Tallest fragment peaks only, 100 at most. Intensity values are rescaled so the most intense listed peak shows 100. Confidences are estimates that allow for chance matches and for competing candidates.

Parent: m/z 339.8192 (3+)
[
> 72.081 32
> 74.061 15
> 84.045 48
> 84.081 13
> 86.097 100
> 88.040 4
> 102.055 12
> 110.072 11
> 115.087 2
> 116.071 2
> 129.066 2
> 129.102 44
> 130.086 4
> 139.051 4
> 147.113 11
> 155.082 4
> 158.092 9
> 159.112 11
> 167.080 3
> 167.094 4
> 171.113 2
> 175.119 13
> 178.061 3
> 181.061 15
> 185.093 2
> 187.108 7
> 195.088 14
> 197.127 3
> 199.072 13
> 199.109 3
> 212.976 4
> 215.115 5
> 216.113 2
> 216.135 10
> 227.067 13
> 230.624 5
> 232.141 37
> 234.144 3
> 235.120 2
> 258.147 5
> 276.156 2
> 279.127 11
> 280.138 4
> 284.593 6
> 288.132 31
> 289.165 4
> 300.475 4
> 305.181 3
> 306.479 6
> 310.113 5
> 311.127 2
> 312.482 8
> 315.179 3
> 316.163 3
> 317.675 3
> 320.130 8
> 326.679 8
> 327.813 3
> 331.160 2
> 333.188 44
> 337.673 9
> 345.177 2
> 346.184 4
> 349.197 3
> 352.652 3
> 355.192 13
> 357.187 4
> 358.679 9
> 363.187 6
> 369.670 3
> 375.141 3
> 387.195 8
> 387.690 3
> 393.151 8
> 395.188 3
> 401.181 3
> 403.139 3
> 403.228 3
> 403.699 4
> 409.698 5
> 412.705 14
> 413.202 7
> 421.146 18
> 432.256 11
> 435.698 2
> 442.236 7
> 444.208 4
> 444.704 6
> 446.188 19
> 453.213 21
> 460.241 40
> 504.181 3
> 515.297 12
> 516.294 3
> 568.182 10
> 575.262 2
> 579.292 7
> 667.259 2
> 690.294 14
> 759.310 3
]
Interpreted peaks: 175.119: y1 | 232.141: y2 | 333.188: y3 | 432.256: y4 | 579.292: y5 | 358.679: y6(2+) | 444.704: y8(2+) | 158.092: y1-NH3 | 215.115: y2-NH3 | 315.179: y3-H2O | 316.163: y3-NH3 | 515.297: y5-CH4SO | 326.679: y6-CH4SO(2+) | 412.705: y8-CH4SO(2+) | 435.698: y8-H2O(2+) | 227.067: b2-H2O | 421.146: b4-H2O | 568.182: b5-H2O | 284.593: b5-H2O(2+) | 102.055: a1 | 258.147: int(VTG) | 310.113: int(DGH) | 72.081: imm(V) | 74.061: imm(T) | 84.045: imm(E-H2O) | 88.040: imm(D) | 110.072: imm(H)
Possible identities:
#1 EDGHM(+15.99)VTGR | confident
Modifications: oxidation on M5
Monoisotopic mass: 1016.4345 Da
Explained intensity: 38%
Bond coverage: 7 of 8
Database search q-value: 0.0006
Source protein: Mitochondrial amidoxime reducing component 2 (MTARC2, Q1LZH1)

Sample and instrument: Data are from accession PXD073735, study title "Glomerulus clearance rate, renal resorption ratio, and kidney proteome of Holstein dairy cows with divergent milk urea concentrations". Origin (species): Bos taurus. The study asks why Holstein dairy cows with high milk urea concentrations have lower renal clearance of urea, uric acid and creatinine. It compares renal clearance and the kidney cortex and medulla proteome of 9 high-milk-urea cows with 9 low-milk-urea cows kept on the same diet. The digestion used trypsin. Spectra from Q Exactive HF.